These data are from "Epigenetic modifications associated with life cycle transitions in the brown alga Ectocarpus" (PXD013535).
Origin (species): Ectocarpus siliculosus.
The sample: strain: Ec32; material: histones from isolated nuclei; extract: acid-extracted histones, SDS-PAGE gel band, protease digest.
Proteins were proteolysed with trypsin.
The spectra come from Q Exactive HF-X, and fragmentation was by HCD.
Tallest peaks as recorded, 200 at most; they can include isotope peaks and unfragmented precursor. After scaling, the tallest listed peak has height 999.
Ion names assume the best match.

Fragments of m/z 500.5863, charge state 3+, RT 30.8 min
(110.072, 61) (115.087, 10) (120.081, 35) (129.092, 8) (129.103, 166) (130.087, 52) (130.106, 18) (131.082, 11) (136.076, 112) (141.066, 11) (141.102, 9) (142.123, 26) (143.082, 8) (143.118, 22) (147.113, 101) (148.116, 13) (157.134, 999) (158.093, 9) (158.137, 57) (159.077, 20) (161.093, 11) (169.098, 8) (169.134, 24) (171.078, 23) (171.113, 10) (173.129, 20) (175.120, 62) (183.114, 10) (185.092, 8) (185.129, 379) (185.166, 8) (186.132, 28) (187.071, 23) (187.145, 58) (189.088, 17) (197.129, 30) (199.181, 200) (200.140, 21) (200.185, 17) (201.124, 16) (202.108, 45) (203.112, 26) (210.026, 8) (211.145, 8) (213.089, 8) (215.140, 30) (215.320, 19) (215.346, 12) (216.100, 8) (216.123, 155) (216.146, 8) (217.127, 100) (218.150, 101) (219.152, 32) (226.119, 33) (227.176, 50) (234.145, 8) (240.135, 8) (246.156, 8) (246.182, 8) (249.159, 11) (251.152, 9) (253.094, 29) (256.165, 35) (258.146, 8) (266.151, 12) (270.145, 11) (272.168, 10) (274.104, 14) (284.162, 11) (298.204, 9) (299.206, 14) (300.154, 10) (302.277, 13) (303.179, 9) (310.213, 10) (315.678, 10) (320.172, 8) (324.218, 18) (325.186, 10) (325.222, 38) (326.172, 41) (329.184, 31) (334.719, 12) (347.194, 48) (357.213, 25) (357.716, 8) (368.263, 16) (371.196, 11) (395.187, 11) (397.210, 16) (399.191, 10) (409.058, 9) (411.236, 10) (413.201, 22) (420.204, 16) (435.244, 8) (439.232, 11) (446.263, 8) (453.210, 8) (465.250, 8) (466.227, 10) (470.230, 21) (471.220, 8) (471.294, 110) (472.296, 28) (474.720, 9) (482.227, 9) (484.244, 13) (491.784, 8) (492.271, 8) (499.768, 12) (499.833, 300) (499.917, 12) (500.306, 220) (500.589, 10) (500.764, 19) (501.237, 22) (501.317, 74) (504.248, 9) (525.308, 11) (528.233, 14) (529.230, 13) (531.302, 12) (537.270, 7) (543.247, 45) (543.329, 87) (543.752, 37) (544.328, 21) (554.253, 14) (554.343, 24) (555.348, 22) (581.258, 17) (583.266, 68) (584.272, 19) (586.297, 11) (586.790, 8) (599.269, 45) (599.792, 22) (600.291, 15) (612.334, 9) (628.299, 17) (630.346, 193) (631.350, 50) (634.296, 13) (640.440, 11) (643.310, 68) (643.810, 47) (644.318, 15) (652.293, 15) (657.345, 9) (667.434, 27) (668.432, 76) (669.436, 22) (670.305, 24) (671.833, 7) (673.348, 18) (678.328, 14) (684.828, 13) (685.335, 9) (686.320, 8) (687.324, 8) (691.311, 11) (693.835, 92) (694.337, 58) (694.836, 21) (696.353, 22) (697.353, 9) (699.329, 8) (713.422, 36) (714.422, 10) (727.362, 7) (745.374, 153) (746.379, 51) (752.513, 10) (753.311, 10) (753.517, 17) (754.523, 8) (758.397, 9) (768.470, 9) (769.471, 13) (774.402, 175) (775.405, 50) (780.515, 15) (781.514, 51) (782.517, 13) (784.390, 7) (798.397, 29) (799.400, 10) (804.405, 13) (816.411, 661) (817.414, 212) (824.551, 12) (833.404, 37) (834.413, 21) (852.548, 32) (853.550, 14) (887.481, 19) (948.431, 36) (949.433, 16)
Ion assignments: immonium H = 110.07, immonium Y = 136.08, y1-NH3 = 158.09, y1 = 175.12, a2 = 187.15, b2-H2O = 197.13, b2 = 215.14, b3-H2O = 284.16, y3 = 420.20, y7^2+ = 474.72, precursor^3+ = 500.59, y8^2+ = 543.25, y8^2+ 13C = 543.75, y4 = 583.27, y4 13C = 584.27, y9^2+ = 599.79, y9^2+ 13C = 600.29, y10-H2O^2+ = 634.30, y10^2+ = 643.31, y10^2+ 13C = 643.81, y11-H2O^2+ = 684.83, y11-H2O^2+ 13C = 685.34, y11^2+ = 693.84, y11^2+ 13C = 694.34, y11^2+ 13C2 = 694.84, y5 = 696.35, y5 13C = 697.35, b7 = 804.41, y6 = 833.40, y6 13C = 834.41, y7 = 948.43, y7 13C = 949.43
Potential peptides: {"ITSLHDHIYAC[Propionamide]R": "low, 40%"}
Measured neutral mass: 1498.737 Da